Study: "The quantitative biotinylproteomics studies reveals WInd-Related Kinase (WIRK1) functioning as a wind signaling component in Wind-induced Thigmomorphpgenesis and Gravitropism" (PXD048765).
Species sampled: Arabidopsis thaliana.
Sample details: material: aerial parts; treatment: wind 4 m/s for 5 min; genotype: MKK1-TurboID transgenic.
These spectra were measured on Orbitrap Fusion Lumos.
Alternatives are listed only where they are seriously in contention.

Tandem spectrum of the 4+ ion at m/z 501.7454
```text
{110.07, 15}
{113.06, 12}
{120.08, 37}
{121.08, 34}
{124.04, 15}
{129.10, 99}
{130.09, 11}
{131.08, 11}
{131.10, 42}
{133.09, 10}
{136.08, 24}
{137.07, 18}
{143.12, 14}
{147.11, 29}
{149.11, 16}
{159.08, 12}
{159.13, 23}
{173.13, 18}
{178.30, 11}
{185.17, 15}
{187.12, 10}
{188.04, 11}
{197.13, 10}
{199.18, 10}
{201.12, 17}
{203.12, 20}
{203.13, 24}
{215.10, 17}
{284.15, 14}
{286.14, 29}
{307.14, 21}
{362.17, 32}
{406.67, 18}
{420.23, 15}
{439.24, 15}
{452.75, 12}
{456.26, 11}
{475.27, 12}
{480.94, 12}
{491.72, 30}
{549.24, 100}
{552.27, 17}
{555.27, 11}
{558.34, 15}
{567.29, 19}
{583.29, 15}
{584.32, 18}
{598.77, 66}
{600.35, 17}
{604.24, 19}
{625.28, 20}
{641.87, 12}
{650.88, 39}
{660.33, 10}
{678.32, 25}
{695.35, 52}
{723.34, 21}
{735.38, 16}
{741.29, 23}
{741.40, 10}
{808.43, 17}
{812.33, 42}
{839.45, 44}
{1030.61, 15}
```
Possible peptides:
1. KYFQQLVDAVAHC[Carbamidomethyl]HC[Carbamidomethyl]K (prob. 0.99)
Theoretical neutral mass: 2002.9506 Da
Explained intensity: 49%
Cleavages seen: 11 of 15
Protein: CBL-interacting serine/threonine-protein kinase 24 (CIPK24, Q9LDI3)
Observed mass: 2002.952 Da
Order not fixed by the main ion series: K1-F3, A9-V10, C13-H14
Interpreted peaks:
```text
{110.07, 15} imm H
{113.06, 12} none
{120.08, 37} imm F
{121.08, 34} none
{124.04, 15} none
{129.10, 99} y1-H2O
{130.09, 11} y1-NH3
{131.08, 11} none
{131.10, 42} none
{133.09, 10} none
{136.08, 24} imm Y
{137.07, 18} none
{143.12, 14} none
{147.11, 29} y1
{149.11, 16} none
{159.08, 12} none
{159.13, 23} none
{173.13, 18} none
{178.30, 11} none
{185.17, 15} none
{187.12, 10} none
{188.04, 11} none
{197.13, 10} none
{199.18, 10} none
{201.12, 17} none
{203.12, 20} none
{203.13, 24} none
{215.10, 17} none
{284.15, 14} b4(2+)
{286.14, 29} internal-VDA
{307.14, 21} y2
{362.17, 32} none
{406.67, 18} y6(2+)
{420.23, 15} none
{439.24, 15} b3
{452.75, 12} none
{456.26, 11} none
{475.27, 12} none
{480.94, 12} none
{491.72, 30} y8(2+)
{549.24, 100} y9(2+)
{552.27, 17} none
{555.27, 11} none
{558.34, 15} none
{567.29, 19} b4
{583.29, 15} none
{584.32, 18} none
{598.77, 66} y10(2+)
{600.35, 17} none
{604.24, 19} y4
{625.28, 20} none
{641.87, 12} none
{650.88, 39} none
{660.33, 10} none
{678.32, 25} b5-NH3
{695.35, 52} b5
{723.34, 21} none
{735.38, 16} none
{741.29, 23} y5
{741.40, 10} none
{808.43, 17} b6
{812.33, 42} y6
{839.45, 44} none
{1030.61, 15} none
```